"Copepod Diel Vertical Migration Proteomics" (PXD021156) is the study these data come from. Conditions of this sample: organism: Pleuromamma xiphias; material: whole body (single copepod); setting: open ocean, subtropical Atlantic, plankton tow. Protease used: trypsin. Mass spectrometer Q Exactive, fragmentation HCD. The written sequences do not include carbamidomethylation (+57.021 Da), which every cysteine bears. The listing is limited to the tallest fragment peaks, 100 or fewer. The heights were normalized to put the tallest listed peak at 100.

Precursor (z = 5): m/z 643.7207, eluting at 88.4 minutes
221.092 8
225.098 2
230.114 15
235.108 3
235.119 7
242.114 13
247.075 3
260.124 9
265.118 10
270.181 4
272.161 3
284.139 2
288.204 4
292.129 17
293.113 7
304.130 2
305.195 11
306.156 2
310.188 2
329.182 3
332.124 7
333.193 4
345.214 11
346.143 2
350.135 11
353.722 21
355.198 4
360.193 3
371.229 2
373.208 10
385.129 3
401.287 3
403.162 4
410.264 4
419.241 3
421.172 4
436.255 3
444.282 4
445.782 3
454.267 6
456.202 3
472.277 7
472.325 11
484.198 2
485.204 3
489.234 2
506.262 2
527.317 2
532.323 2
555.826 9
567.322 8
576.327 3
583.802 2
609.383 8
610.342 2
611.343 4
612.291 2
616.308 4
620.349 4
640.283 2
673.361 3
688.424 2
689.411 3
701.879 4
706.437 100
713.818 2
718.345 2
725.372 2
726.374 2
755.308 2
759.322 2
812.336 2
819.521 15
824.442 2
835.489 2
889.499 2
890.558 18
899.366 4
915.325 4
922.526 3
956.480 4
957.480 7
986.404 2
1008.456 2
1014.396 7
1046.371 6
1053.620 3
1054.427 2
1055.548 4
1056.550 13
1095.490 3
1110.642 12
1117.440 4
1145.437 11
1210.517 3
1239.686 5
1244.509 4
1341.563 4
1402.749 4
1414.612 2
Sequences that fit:
1) TTGLVCDSGDGVSHMVPVYEGYALPHAILR (firm)
Theoretical neutral mass: 3213.5587 Da
Intensity explained: 69%
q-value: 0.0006
Measured neutral mass: 3213.567 Da
Fragment matches:
internal-GY 221.09
internal-SH 225.10
internal-YA 235.11
internal-PH 235.12
b3-H2O 242.11
b3 260.12
internal-YE-CO 265.12
internal-GLV 270.18
internal-TGL 272.16
y2 288.20
internal-GYA 292.13
internal-YE 293.11
y5^2+ 305.20
internal-PHA 306.16
internal-YEG-H2O 332.12
a4 345.21
internal-YEG 350.14
y6^2+ 353.72
b4-H2O 355.20
internal-PVY 360.19
internal-TGLV 371.23
b4 373.21
y3 401.29
y7^2+ 410.26
internal-ALPH 419.24
internal-EGYA 421.17
a5 444.28
y8^2+ 445.78
b5-H2O 454.27
b5 472.28
y4 472.33
internal-PVYE 489.23
y9^2+ 527.32
internal-PHAIL 532.32
y10^2+ 555.83
y5 609.38
y11-H2O^2+ 611.34
y11^2+ 620.35
y6-NH3 689.41
y12^2+ 701.88
y6 706.44
b15^2+ 759.32
y7 819.52
y8 890.56
y9 1053.62
y10 1110.64
y11 1239.69
y12 1402.75